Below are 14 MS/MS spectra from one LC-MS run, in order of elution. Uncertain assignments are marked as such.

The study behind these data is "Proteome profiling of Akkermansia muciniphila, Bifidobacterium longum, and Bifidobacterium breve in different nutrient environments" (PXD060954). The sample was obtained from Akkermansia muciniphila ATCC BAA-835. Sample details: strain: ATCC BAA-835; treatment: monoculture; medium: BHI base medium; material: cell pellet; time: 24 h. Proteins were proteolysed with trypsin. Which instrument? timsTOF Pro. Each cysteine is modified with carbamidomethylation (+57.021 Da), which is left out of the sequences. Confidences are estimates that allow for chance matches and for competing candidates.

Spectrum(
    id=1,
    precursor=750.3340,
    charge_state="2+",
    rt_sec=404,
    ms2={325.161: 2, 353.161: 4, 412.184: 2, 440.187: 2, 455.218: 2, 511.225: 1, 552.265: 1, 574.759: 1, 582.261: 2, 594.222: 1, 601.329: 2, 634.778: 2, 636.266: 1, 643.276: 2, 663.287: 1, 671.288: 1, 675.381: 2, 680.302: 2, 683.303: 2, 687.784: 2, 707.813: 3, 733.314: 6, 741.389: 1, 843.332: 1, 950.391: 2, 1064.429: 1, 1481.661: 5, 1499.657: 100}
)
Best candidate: SAGHSAATHEDFNR
Chance of being right: 0.90
Mass error: -1.0 ppm
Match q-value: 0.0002
Organism: Akkermansia muciniphila
Ions assigned:
325.161  a4
353.161  b4
440.187  b5
511.225  b6
582.261  b7
663.287  b13^2
671.288  y12^2
680.302  y5
683.303  b8
1064.429  b11
1499.657  precursor

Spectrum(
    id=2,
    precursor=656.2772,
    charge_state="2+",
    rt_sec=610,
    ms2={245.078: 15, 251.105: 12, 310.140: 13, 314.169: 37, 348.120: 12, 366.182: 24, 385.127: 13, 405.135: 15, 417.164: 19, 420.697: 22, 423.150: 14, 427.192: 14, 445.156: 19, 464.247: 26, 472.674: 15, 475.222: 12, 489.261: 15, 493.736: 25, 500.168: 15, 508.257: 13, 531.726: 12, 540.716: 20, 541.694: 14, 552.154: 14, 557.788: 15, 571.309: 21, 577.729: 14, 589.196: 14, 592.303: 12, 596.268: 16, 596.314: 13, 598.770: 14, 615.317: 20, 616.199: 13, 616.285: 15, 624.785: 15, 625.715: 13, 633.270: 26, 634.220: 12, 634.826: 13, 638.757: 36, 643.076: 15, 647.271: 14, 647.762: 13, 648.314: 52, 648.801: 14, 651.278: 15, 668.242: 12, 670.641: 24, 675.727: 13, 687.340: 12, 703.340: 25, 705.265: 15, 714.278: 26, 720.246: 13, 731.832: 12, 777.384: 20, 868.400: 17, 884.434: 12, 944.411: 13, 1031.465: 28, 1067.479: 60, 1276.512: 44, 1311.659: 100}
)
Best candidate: DEAEM[Oxidation]QQVW[Dioxidation]K
Chance of being right: 0.85
Mass error: -3.8 ppm
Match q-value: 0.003
Organism: Akkermansia muciniphila
Ions assigned:
245.078  b2
445.156  b4
464.247  y3
592.303  y4
598.770  y9^2
647.271  precursor-H2O^2
647.762  precursor-NH3^2
703.340  y5-NH3
720.246  b6
1067.479  y8

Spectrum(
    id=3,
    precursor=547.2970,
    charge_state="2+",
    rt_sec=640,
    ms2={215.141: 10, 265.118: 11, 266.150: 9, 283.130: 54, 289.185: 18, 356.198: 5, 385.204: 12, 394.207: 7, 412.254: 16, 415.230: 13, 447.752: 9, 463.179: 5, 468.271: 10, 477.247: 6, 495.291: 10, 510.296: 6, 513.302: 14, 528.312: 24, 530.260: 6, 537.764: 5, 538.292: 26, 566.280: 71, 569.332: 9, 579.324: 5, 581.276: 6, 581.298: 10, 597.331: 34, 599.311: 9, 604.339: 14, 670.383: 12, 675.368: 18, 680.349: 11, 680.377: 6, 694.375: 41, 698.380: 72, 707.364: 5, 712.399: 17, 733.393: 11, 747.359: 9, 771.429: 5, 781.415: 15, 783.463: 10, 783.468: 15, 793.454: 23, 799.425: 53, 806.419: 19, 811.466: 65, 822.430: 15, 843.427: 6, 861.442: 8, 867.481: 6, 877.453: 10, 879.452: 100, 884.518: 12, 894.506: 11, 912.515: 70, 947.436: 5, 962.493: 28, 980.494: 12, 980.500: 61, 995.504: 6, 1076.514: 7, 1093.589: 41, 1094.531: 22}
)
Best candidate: ITGQKPSVTY
Chance of being right: 0.99
Mass error: -1.9 ppm
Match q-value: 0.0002
Organism: Akkermansia muciniphila
Ions assigned:
215.141  b2
265.118  y2-H2O
283.130  y2
385.204  PSVT internal
412.254  KPSV internal
415.230  TGQK internal
447.752  b9-H2O^2
510.296  b5-H2O
528.312  b5
538.292  precursor-H2O^2
566.280  y5
694.375  y6
712.399  b7
783.468  a8
793.454  b8-H2O
811.466  b8
822.430  y7
861.442  y8-H2O
879.452  y8
884.518  a9
894.506  b9-H2O
912.515  b9
962.493  y9-H2O
980.500  y9
1093.589  precursor

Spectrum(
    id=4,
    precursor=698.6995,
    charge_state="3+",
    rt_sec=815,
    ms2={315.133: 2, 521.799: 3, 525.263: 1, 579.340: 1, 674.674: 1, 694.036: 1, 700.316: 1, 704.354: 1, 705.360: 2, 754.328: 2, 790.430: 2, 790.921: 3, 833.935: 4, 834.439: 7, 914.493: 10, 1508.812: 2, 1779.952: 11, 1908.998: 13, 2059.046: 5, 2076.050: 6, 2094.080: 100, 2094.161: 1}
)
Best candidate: GQELSASHELKPIAQETQK
Chance of being right: 0.90
Mass error: +0.7 ppm
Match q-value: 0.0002
Organism: Akkermansia muciniphila
Ions assigned:
315.133  b3
521.799  y9^2
704.354  y6
790.430  y14^2
833.935  y15^2
834.439  y15^2 isotope
914.493  y8
1508.812  y13
1779.952  y16
1908.998  y17
2094.080  precursor

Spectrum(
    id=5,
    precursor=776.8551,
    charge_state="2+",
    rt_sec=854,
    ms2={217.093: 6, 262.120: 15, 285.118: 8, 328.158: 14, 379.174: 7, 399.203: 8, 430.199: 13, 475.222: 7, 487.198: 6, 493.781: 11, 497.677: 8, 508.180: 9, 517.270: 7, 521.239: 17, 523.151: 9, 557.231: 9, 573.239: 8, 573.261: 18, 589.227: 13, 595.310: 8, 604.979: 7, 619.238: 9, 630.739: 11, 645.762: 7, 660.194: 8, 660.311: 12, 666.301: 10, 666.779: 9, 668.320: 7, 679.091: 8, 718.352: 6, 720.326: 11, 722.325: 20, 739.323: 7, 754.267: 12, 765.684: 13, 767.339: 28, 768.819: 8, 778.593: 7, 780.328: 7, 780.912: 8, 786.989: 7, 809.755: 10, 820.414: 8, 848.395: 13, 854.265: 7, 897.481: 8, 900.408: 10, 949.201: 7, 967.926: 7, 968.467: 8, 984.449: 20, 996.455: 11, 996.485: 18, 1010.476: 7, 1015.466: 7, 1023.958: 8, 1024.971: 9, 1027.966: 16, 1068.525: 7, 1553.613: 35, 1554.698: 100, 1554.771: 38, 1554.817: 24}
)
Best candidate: FNGGVETQFPGEDR
Chance of being right: 0.80
Ions assigned:
262.120  b2
475.222  b5
573.261  y5
720.326  y6
848.395  y7

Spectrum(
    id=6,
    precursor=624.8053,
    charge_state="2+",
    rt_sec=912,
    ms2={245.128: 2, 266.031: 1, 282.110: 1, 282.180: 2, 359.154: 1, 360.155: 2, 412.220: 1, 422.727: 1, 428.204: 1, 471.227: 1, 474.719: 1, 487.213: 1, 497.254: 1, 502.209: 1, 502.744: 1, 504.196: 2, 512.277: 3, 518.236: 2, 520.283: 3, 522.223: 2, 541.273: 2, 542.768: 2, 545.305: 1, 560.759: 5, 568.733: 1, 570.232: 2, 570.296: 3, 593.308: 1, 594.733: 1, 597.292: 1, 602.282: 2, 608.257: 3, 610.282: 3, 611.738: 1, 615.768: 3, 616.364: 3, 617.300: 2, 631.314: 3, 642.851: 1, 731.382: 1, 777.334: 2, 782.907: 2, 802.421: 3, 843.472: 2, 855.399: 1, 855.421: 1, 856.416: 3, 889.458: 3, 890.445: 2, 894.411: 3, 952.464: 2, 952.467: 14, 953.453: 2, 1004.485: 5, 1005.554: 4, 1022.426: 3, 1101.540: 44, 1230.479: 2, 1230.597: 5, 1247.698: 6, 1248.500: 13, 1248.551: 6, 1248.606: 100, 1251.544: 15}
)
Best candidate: FPDSADLQEVK
Chance of being right: 0.99
Mass error: -5.9 ppm
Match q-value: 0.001
Organism: Akkermansia muciniphila
Ions assigned:
245.128  b2
360.155  b3
502.744  y9^2
542.768  y10-NH3^2
616.364  y5
731.382  y6
802.421  y7
889.458  y8
1004.485  y9
1101.540  y10
1248.606  precursor

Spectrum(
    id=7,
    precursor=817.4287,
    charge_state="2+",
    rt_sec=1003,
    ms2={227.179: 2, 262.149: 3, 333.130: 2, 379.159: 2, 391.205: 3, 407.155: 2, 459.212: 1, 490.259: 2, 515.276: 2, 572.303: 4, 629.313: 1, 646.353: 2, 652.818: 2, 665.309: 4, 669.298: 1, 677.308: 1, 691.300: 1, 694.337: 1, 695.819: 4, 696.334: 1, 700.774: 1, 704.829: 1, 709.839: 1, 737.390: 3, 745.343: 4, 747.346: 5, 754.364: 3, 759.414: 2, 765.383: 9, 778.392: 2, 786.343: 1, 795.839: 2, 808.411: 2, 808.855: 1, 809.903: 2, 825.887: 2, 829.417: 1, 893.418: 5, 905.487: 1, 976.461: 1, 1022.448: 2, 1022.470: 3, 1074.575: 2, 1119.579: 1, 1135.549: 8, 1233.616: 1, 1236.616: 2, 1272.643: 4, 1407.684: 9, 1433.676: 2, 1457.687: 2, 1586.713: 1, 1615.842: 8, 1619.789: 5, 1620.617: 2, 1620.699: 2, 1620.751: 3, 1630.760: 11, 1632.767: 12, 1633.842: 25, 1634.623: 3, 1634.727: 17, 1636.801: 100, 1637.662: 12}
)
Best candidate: ILSSNGPTVQFVESR
Chance of being right: 0.85
Mass error: -2.6 ppm
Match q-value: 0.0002
Organism: Akkermansia muciniphila
Ions assigned:
227.179  b2
262.149  y2
490.259  y4
515.276  b5
572.303  b6
765.383  y6
808.411  precursor-H2O^2
1119.579  y10
1233.616  y11
1407.684  y13
1633.842  precursor

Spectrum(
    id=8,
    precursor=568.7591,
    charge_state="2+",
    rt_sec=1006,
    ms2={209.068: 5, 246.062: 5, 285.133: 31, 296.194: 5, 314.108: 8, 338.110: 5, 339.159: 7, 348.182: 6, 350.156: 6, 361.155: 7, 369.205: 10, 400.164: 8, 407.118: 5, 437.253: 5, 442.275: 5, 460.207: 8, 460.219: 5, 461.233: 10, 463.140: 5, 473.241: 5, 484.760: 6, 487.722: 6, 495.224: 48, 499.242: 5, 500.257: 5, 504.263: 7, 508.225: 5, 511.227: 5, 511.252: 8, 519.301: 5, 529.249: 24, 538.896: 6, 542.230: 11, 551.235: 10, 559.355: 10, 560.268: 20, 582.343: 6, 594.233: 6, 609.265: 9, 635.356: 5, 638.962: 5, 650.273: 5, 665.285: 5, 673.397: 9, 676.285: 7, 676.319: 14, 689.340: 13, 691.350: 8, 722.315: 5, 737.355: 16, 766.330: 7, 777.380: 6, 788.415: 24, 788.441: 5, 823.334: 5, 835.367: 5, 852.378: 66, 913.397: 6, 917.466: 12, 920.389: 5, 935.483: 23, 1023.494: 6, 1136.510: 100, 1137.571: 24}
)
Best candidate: FHDGNEVYR
Chance of being right: 0.95
Mass error: -0.9 ppm
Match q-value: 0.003
Organism: Akkermansia muciniphila
Ions assigned:
285.133  b2
400.164  b3
437.253  y3
495.224  y8^2
737.355  y6
835.367  y7-NH3
852.378  y7
1136.510  precursor

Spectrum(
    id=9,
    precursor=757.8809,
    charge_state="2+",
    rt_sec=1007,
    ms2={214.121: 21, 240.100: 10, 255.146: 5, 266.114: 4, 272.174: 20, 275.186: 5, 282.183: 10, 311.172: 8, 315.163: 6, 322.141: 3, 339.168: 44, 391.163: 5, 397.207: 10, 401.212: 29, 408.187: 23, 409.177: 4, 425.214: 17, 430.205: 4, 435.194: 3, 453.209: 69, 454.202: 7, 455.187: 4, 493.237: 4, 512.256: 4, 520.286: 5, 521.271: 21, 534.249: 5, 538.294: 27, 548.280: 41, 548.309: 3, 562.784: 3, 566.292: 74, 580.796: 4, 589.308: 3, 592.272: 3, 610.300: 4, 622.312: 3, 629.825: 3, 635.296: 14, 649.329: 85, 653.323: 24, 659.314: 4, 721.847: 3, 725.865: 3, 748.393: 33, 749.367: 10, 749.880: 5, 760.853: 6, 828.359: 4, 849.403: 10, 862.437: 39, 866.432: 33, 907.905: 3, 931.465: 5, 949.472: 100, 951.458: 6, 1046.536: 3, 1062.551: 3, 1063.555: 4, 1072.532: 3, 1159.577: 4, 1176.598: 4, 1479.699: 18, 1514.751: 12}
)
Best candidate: [Glu->pyro-Glu]-EQVNISNVTFEPR
Chance of being right: 0.75
Ions assigned:
240.100  b2
255.146  y2-NH3
272.174  y2
311.172  a3
315.163  NIS internal
322.141  b3-NH3
339.168  b3
401.212  y3
425.214  a4
435.194  b4-H2O
453.209  b4
538.294  a5
548.280  y4
566.292  b5
629.825  y11-NH3^2
649.329  y5
653.323  b6
748.393  y6
749.367  precursor-NH3^2
849.403  b8-NH3
862.437  y7
866.432  b8
931.465  y8-H2O
949.472  y8
1062.551  y9
1063.555  y9 isotope
1159.577  y10-NH3
1176.598  y10
1514.751  precursor

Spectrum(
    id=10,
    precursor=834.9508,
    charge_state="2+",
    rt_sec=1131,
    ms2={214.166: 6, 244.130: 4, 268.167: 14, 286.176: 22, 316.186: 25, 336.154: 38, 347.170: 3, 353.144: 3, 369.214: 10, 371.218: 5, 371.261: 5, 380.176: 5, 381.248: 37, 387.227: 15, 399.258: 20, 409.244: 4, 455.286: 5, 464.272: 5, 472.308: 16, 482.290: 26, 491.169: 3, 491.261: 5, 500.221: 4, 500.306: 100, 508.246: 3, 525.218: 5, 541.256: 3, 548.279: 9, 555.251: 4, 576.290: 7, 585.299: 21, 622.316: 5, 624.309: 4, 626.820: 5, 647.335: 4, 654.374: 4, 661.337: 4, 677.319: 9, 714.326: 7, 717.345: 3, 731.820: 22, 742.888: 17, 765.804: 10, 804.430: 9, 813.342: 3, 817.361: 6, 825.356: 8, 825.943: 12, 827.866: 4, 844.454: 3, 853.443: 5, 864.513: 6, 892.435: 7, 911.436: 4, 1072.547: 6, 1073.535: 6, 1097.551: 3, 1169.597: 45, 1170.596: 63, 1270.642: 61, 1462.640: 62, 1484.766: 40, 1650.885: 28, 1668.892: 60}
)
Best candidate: AITITPGPIQEGPW[Trp->Kynurenin]GK
Chance of being right: 0.75
Ions assigned:
268.167  b3-H2O
286.176  b3
316.186  TIT internal
369.214  ITPG internal
371.261  a4
381.248  b4-H2O
399.258  b4
472.308  a5
482.290  b5-H2O
491.261  y4
500.306  b5
548.279  y5
576.290  y11-H2O^2
585.299  y11^2
622.316  PGPIQE internal
626.820  y12-H2O^2
654.374  b7
677.319  y6
742.888  y14^2
825.943  precursor-H2O^2
864.513  b9
1072.547  y10
1169.597  y11
1170.596  y11 isotope
1270.642  y12
1484.766  y14
1668.892  precursor

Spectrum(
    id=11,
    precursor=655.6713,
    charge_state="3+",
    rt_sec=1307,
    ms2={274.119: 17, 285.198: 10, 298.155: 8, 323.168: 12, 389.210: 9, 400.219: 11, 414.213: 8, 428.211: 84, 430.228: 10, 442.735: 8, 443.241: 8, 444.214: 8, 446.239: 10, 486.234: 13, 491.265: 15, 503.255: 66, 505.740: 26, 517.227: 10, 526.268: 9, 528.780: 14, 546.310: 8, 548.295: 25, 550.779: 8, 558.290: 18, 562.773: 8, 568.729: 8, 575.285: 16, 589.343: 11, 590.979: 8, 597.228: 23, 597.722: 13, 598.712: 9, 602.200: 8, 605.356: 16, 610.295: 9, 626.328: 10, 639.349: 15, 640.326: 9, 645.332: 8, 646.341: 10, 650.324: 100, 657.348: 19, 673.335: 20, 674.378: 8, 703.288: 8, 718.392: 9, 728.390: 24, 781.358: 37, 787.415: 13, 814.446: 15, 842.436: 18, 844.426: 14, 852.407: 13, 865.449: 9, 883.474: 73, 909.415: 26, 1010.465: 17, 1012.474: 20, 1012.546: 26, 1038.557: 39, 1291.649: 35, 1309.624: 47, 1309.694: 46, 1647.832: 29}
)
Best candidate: TGTGIGAVAGGLTGAMFGGGNAK
Chance of being right: 0.90
Mass error: +6.9 ppm
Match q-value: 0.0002
Organism: Akkermansia muciniphila
Ions assigned:
389.210  y4
430.228  b5
446.239  y5
486.234  y6-NH3
503.255  y6
505.740  y11^2
558.290  b7
610.295  y14-H2O^2
639.349  b8-H2O
650.324  y7
657.348  b8
728.390  b9
781.358  y8
842.436  b11
844.426  y20-H2O^2
852.407  y9
909.415  y10
1010.465  y11
1038.557  b13-H2O

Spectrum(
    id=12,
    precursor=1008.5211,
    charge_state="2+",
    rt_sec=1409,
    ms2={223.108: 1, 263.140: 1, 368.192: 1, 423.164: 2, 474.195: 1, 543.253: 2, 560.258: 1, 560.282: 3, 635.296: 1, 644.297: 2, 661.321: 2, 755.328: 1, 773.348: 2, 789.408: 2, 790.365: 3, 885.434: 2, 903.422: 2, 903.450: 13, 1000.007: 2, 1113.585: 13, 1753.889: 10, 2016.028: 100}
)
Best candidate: LGGANFTEIPINRPICPF
Chance of being right: 0.90
Mass error: -1.1 ppm
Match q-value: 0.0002
Organism: Akkermansia muciniphila
Ions assigned:
263.140  y2
423.164  y3
543.253  b6-NH3
560.282  b6
644.297  b7-NH3
661.321  b7
773.348  b8-NH3
789.408  y6
790.365  b8
885.434  b9-H2O
903.450  b9
1000.007  precursor-NH3^2
1113.585  b11
1753.889  b16
2016.028  precursor

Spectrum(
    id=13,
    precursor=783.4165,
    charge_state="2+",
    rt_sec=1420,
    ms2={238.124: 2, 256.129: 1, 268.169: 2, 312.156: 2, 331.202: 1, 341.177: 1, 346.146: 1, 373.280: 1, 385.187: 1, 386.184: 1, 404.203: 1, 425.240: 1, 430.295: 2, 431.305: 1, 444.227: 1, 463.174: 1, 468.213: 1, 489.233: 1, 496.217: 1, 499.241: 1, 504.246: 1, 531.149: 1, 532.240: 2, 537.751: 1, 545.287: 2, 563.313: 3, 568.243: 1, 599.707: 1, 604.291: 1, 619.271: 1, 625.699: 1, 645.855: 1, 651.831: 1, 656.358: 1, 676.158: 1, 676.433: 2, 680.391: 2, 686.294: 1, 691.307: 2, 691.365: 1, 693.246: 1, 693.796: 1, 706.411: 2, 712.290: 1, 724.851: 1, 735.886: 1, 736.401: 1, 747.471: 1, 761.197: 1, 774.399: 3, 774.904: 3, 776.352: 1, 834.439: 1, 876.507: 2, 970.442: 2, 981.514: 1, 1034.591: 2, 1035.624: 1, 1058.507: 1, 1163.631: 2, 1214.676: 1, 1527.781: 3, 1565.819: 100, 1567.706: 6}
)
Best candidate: PASFESAEAFVGILK
Chance of being right: 0.90
Mass error: +3.0 ppm
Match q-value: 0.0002
Organism: Akkermansia muciniphila
Ions assigned:
256.129  b3
373.280  y3
385.187  b4-H2O
430.295  y4
504.246  a5
532.240  b5
619.271  b6
676.433  y6
747.471  y7
774.399  precursor-H2O^2
774.904  precursor-NH3^2
876.507  y8
1034.591  y10
1163.631  y11
1565.819  precursor

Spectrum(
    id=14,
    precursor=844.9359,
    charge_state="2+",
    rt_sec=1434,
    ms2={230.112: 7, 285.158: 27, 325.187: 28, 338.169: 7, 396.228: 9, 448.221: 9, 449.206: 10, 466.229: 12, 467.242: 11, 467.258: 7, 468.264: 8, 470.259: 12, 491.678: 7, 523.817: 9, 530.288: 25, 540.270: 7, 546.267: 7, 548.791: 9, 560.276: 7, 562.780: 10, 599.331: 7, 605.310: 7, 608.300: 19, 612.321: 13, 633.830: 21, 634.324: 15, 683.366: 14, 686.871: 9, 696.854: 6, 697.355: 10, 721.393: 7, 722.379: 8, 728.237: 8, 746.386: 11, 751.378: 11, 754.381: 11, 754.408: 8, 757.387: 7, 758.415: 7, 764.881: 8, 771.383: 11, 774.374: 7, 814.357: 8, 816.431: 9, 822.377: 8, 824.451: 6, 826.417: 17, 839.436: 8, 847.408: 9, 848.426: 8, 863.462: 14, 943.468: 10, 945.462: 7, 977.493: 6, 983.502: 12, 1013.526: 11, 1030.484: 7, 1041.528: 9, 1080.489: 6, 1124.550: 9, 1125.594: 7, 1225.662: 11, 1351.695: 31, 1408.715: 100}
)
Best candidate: AAPINPADINFVQGVY
Chance of being right: 0.90
Mass error: +0.2 ppm
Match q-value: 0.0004
Organism: Akkermansia muciniphila
Ions assigned:
325.187  PIN internal
338.169  y3
448.221  y4-H2O
449.206  y4-NH3
466.229  y4
467.258  b5
608.300  PINPAD internal
826.417  y7
863.462  b9
977.493  b10
1351.695  b13
1408.715  b14